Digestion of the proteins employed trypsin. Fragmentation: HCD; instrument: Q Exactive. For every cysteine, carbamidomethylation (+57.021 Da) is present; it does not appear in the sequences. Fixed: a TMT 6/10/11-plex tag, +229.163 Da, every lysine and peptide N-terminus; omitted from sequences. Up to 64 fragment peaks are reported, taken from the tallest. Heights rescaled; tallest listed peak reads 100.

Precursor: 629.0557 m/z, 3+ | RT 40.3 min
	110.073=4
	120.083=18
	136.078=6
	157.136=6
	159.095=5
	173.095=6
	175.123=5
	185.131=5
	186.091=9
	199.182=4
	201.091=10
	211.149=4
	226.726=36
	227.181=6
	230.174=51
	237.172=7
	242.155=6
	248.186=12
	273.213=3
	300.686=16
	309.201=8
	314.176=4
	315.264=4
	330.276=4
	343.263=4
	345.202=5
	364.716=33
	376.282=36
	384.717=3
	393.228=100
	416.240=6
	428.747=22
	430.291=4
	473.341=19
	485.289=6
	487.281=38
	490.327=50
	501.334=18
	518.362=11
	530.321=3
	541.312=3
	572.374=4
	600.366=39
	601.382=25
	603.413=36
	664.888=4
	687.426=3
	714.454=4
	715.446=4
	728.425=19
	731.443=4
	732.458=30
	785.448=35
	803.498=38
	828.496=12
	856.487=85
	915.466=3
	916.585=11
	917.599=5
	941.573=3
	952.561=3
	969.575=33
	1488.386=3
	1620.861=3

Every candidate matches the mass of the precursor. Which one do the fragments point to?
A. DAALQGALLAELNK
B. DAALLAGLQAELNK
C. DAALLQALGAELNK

Answer: A
How many b and y ions match? 14 for A, 9 for B and 9 for C.

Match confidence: 0.99
Explained peaks: internal AL-CO at 157.136 | internal AE-CO at 173.095 | internal AL at 185.131 | internal QG at 186.091 | internal LL-CO at 199.182 | internal AE at 201.091 | internal LL at 227.181 | whole tag at 230.174 | internal LQ at 242.155 | internal LAE at 314.176 | b1 at 345.202 | y1 at 376.282 | b2 at 416.240 | b3 at 487.281 | y2 at 490.327 | a4 at 572.374 | b4 at 600.366 | y3 at 603.413 | y4-H2O at 714.454 | y4-H2O iso1 at 715.446 | b5 at 728.425 | y4 at 732.458 | b6 at 785.448 | y5 at 803.498 | a7 at 828.496 | b7 at 856.487 | y6 at 916.585 | y6 iso1 at 917.599 | a8 at 941.573 | b8 at 969.575